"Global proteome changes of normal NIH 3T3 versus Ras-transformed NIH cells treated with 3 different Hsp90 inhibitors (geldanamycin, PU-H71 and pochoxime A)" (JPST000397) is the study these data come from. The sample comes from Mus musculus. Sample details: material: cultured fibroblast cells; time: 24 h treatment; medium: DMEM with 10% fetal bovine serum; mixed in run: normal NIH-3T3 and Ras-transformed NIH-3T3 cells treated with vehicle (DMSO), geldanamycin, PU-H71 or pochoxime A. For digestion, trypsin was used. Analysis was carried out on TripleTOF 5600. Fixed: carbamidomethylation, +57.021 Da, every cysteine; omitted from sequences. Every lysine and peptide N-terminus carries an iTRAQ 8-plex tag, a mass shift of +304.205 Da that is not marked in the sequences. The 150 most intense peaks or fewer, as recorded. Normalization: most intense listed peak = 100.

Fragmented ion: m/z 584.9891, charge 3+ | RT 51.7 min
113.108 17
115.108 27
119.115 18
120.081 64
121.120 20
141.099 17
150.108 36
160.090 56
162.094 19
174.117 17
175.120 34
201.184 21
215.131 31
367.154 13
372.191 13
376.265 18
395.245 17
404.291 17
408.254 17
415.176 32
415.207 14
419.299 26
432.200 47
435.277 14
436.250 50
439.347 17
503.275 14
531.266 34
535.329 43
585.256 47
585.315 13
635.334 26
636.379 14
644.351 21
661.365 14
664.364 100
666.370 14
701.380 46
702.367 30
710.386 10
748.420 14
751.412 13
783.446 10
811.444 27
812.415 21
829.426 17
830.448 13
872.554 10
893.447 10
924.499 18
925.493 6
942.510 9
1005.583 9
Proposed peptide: MVEFLQGIVPCR - fairly confident, 90%
Calculated mass: 1751.9369 Da
Intensity explained: 48%
Cleavages seen: 10 of 11
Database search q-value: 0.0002
Residues whose order the peaks leave open: P10-C11
Peak labels:
  113.108 reporter ion
  115.108 reporter ion
  119.115 reporter ion
  121.120 reporter ion
  175.120 y1
  408.254 a1
  415.176 y3-NH3
  432.200 y3
  436.250 b1
  531.266 y4
  535.329 b2
  636.379 a3
  644.351 y5
  664.364 b3
  701.380 y6
  811.444 b4
  812.415 y7-NH3
  829.426 y7
  924.499 b5
  942.510 y8